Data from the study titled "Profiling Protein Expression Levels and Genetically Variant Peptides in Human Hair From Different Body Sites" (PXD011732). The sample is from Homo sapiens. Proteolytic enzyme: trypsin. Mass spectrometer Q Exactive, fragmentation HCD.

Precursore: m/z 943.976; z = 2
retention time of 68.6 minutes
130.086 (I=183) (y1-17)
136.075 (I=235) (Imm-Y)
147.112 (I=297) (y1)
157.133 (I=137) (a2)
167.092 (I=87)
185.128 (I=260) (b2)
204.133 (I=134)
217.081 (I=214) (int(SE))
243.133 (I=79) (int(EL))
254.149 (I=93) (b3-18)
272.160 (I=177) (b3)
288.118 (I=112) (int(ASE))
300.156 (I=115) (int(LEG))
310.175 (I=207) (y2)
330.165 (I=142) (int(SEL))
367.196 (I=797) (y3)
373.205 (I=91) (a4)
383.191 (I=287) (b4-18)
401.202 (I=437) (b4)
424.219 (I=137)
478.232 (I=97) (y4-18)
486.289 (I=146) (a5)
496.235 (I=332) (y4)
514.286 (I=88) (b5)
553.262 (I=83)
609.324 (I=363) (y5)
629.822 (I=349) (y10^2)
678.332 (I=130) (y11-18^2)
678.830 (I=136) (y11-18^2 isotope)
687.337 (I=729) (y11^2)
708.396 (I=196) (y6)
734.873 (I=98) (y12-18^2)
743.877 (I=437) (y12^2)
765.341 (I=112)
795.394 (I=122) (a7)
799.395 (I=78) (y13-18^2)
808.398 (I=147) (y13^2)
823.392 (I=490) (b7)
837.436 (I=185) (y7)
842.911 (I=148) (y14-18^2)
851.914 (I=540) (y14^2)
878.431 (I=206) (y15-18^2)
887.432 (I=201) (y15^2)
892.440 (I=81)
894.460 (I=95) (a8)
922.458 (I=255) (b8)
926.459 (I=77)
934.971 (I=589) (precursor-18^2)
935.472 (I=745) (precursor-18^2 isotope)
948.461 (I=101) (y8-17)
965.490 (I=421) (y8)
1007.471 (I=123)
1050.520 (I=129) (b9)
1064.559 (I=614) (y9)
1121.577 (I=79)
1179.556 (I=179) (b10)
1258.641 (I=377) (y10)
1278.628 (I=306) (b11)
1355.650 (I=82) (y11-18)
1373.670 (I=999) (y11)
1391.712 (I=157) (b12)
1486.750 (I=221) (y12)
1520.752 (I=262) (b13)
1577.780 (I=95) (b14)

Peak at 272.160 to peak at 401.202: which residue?
Observed 129.042, residue mass 129.043, matched to glutamate (E).

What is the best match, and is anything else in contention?
LASELDH(cam)VQEVLEGYK
Chance of being right: 0.90
Not ruled out: none